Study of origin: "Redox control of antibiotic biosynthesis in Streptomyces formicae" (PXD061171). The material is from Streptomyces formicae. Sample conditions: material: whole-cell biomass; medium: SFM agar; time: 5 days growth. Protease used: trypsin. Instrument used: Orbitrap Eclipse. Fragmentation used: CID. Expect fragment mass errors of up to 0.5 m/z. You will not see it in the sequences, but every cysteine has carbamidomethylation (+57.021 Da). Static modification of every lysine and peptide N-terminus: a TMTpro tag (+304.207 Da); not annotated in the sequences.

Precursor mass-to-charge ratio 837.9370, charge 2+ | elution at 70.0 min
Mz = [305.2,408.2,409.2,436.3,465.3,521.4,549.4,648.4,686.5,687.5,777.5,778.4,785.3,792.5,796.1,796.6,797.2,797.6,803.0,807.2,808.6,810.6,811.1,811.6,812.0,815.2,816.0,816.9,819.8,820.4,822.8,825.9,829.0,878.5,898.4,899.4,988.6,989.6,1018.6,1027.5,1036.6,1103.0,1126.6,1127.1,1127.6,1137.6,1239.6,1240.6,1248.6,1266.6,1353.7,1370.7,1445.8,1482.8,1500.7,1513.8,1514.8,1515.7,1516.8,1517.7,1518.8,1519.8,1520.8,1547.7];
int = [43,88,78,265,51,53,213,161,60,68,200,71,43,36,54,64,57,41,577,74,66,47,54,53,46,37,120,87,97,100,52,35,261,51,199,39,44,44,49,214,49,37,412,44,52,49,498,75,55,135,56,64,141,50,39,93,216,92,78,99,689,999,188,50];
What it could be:
1. MIVETSATESFR	uncertain, 60%
2. MLVETSATESFR	uncertain, 40%
The I/L forms fit the peaks equally well.
Fragment annotation, assuming the first:
  305.2 y2-NH3
  408.2 a1
  409.2 y3
  436.3 b1
  549.4 b2
  648.4 b3
  777.5 b4
  778.4 b4 isotope
  829.0 precursor-H2O++
  878.5 b5
  898.4 y8
  899.4 y8 isotope
  1018.6 b7-H2O
  1027.5 y9
  1036.6 b7
  1126.6 y10
  1137.6 b8
  1239.6 y11
  1240.6 y11 isotope
  1248.6 b9-H2O
  1266.6 b9
  1353.7 b10
  1482.8 b11-H2O
  1500.7 b11